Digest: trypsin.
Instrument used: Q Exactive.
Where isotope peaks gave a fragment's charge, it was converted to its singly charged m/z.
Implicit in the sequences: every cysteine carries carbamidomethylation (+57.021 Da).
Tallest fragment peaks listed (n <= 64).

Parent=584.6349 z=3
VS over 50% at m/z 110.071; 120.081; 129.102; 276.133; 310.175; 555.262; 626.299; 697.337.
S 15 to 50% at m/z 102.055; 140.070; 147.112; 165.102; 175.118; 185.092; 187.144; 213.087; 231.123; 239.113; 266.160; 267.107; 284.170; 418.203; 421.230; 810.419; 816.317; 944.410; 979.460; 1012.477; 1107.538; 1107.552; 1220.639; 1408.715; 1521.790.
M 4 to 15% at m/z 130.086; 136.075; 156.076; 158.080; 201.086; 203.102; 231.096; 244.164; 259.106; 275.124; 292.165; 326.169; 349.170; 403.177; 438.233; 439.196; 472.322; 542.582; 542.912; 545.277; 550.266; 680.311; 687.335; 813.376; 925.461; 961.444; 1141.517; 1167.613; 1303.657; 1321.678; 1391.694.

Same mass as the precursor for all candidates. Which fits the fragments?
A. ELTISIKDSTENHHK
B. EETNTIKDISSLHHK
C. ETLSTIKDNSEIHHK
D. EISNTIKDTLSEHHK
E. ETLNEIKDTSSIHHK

Answer C: ETLSTIKDNSEIHHK. Count of matched b and y ions: 4 for A, 3 for B, 11 for C, 4 for D and 6 for E.

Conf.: 99%
Ion assignments:
| m/z | ion |
|---|---|
| 147.11 | y1 |
| 284.17 | y2 |
| 421.23 | y3 |
| 979.46 | y8 |
| 1107.55 | y9 |
| 1220.64 | y10 |
| 1321.68 | y11 |
| 1408.72 | y12 |
| 1521.79 | y13 |
| 231.10 | b2 |
| 545.28 | b10++ |
| 129.10 | y1-H2O |
| 130.09 | y1-NH3 |
| 266.16 | y2-H2O |
| 961.44 | y8-H2O |
| 1303.66 | y11-H2O |
| 1391.69 | y12-NH3 |
| 213.09 | b2-H2O |
| 326.17 | b3-H2O |
| 102.06 | a1 |
| 203.10 | a2 |
| 110.07 | Imm-H |